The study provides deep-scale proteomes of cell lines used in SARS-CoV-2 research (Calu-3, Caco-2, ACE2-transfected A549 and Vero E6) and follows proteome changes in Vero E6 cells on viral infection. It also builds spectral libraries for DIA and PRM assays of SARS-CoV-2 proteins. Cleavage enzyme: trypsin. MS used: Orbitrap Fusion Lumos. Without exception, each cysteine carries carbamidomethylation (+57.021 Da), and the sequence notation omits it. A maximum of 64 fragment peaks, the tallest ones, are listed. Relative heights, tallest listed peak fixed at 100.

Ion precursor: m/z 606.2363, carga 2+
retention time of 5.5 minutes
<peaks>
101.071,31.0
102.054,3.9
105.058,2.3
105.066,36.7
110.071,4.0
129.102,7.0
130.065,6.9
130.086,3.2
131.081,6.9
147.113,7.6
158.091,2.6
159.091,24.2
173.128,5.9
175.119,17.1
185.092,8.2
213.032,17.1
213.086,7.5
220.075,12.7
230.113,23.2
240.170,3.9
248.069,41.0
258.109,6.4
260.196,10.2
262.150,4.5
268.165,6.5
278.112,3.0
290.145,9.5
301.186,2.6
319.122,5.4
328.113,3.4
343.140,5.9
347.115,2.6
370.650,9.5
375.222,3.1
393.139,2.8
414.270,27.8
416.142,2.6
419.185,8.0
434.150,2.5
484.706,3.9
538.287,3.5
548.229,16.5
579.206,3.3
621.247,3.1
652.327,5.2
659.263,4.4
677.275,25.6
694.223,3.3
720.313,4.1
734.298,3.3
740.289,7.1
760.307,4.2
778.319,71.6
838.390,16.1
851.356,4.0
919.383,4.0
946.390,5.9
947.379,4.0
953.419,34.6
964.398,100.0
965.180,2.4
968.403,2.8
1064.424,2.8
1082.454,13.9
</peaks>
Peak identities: 175.119 [y1], 290.145 [y2], 419.185 [y3], 548.229 [y4], 677.275 [y5], 778.319 [y6], 964.398 [y7], 248.069 [b2], 434.150 [b3], 158.091 [y1-NH3], 659.263 [y5-H2O], 760.307 [y6-H2O], 946.390 [y7-H2O], 947.379 [y7-NH3], 416.142 [b3-H2O], 220.075 [a2], 319.122 [int CW-CO], 347.115 [int CW], 102.054 [imm. E], 159.091 [imm. W]
Candidate: SCWTEEEDR
Conf.: 0.99
Also possible: none found
Chemical formula: C48H70N14O21S; Monoisotopic mass: 1210.4561 Da; Mass error: +1.6 ppm; Intensity explained: 49%; Bonds covered: 7 of 8; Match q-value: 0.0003; Neutral mass: 1210.458 Da; Residues the ladder does not order: S1-C2